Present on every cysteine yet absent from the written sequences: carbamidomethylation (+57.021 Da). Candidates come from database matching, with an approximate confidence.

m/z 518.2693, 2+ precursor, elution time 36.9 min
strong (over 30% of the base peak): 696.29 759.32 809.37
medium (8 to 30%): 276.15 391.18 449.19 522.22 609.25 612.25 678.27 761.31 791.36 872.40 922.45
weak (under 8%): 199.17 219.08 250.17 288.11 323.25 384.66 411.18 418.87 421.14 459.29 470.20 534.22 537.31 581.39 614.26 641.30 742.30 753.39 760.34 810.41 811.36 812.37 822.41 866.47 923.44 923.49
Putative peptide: LLLSSMDEK
Confidence in the match: 99%
Elemental formula: C44H78N10O16S; Cleavages seen: 7 of 8; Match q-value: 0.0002; Protein match: Integrin alpha-9 (ITGA9, Q13797); Residues: 635-643; Organism: Homo sapiens; Neutral mass: 1034.524 Da
Peak assignments: int SM = 219.08 | y2 = 276.15 | y3 = 391.18 | int SSMD = 421.14 | y4 = 522.22 | y5 = 609.25 | y6-H2O = 678.27 | y6 = 696.29 | y7-H2O = 791.36 | y7 = 809.37 | y8 = 922.45

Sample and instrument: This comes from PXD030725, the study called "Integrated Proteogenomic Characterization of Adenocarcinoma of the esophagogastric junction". This sample is of Homo sapiens origin. Experimental condition: material: esophagogastric junction tissue. The sample was digested using trypsin. The mass spectrometer used for acquisition was autoflex.